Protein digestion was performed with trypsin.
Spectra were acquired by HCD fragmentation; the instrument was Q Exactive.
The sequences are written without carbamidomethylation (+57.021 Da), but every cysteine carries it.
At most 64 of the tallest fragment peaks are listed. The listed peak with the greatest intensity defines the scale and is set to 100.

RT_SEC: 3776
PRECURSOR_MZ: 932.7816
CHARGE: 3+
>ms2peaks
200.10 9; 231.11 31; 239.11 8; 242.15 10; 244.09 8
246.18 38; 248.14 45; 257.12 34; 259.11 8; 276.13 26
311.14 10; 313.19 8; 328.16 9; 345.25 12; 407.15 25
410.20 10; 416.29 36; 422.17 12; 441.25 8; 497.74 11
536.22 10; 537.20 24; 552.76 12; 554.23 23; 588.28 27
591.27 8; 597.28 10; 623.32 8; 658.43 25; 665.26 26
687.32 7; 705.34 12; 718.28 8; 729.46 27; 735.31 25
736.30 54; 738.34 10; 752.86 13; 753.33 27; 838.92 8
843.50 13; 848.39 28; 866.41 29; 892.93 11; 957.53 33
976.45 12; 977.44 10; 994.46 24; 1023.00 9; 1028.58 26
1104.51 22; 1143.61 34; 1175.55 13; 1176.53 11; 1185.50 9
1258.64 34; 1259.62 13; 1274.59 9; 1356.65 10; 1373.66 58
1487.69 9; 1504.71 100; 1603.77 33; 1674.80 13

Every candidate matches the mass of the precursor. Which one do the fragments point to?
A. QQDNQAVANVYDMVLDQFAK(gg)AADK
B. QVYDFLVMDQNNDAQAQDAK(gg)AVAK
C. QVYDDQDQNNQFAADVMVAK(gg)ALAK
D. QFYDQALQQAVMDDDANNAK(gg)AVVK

D (QFYDQALQQAVMDDDANNAK(gg)AVVK).

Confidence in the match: confident, 99%
Fragment assignments: {"internal-QA": 200.10, "internal-LQ": 242.15, "internal-DQ": 244.09, "y2": 246.18, "a2": 248.14, "internal-QQ": 257.12, "b2-NH3": 259.11, "b2": 276.13, "internal-QAL": 313.19, "internal-QQA": 328.16, "y3": 345.25, "internal-YDQ": 407.15, "y4": 416.29, "b3-NH3": 422.17, "internal-QALQ": 441.25, "b4-H2O": 536.22, "b4-NH3": 537.20, "b4": 554.23, "y5": 658.43, "b5-NH3": 665.26, "y6": 729.46, "b6-H2O": 735.31, "b6-NH3": 736.30, "y13++": 752.86, "b6": 753.33, "y7": 843.50, "b7-H2O": 848.39, "b7": 866.41, "y16-H2O++": 892.93, "b8-H2O": 976.45, "b8-NH3": 977.44, "b8": 994.46, "y9": 1028.58, "b9-H2O": 1104.51, "y10": 1143.61, "b10-H2O": 1175.55, "b10-NH3": 1176.53, "y11": 1258.64, "y12-NH3": 1356.65, "y12": 1373.66, "y13-NH3": 1487.69, "y13": 1504.71, "y14": 1603.77, "y15": 1674.80}